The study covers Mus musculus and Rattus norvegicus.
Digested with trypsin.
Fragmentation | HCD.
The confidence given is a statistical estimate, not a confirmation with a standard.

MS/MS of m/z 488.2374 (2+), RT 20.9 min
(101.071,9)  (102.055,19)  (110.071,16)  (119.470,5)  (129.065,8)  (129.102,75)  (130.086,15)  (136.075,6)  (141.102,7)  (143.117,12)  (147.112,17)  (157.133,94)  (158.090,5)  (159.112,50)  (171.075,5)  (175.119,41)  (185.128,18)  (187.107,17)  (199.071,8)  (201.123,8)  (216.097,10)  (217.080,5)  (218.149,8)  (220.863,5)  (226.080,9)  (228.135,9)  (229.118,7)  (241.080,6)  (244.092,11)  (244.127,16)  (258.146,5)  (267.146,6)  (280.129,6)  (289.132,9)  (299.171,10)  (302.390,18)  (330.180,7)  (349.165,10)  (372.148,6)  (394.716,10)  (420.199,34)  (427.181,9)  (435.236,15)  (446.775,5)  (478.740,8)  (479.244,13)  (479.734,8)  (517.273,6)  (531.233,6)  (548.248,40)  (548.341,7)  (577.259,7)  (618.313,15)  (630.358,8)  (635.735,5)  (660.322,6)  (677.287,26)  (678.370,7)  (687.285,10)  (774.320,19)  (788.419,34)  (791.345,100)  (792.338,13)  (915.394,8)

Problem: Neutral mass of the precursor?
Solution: 974.460 Da = 2 × (m/z − 1.00728).

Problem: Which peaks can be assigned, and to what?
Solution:
- y1 +R, 175.12
- y2 +C[Propionamide], 349.17
- y3 +A, 420.20
- y6 +NEQ, 791.35
- b2 +AL, 185.13
- b3 +N, 299.17
- y1-NH3, 158.09
- y4-NH3, 531.23
- y6-NH3, 774.32
- a2, 157.13
- NE-CO internal, 216.10
- NE-H2O internal, 226.08
- LN internal, 228.14
- NE internal, 244.09
- NEQ internal, 372.15
- imm. Q, 101.07
- imm. E, 102.06
- y6 13C, 792.34

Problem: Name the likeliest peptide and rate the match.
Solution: ALNEQAC[Propionamide]R
P(correct): 0.90

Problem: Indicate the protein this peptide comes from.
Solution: Phospholipid transfer protein C2CD2L (C2cd2l, Q80X80, Mus musculus), residues 109 to 116; number of other genes with the same peptide: 2.

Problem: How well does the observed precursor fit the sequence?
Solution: The calculated m/z comes out at 488.2375, for an error of -0.1 ppm.

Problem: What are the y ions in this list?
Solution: y1, y2, y3 and y6.